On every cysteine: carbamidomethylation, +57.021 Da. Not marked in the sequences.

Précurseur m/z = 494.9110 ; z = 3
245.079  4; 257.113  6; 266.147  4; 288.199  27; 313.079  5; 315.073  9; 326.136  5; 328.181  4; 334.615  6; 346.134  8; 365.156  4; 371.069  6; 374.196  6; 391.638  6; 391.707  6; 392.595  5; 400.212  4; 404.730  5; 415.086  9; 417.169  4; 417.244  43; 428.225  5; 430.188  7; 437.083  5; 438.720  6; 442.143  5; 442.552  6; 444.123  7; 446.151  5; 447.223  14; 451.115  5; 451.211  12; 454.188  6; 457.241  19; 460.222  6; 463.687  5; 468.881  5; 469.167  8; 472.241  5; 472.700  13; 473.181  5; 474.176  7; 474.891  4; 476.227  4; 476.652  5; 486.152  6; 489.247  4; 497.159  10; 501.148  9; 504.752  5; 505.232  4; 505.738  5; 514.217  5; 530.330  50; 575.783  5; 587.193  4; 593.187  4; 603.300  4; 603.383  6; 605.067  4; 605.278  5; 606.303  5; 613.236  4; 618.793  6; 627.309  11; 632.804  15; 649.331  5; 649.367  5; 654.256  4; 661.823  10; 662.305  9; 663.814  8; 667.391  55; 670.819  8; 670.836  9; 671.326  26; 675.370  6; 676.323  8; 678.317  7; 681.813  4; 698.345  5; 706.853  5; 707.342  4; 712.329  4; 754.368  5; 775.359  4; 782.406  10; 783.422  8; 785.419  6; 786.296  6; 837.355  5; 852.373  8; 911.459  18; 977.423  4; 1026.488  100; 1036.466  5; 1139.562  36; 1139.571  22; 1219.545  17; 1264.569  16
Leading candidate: AASNIDEDHLELR
Reliability: 0.99
PTMs: none
Chemical formula: C61H99N19O24
Error: +0.1 ppm
Bonds covered: 10 of 12
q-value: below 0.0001
From protein: 3-oxoacyl-ACP synthase (CCNA_00907, A0A0H3C839)
Protein's organism: Caulobacter vibrioides
Observed mass: 1481.711 Da
Peak assignments:
- 288.20: y2
- 391.71: y6++
- 400.21: y3-NH3
- 417.24: y3
- 447.22: y7-H2O++
- 457.24: b5
- 497.16: int. DEDH
- 505.23: y8-NH3++
- 505.74: y8-NH3++ isotope
- 530.33: y4
- 618.79: y10-NH3++
- 627.31: y10++
- 649.37: y5-H2O
- 661.82: y11-H2O++
- 662.31: y11-NH3++
- 667.39: y5
- 670.82: y11++
- 782.41: y6
- 911.46: y7
- 1026.49: y8
- 1139.57: y9

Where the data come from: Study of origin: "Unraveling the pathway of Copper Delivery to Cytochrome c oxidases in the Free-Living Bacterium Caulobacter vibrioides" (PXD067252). Source organism: Caulobacter vibrioides NA1000. The proteins underwent trypsin digestion. The data come from timsTOF Pro.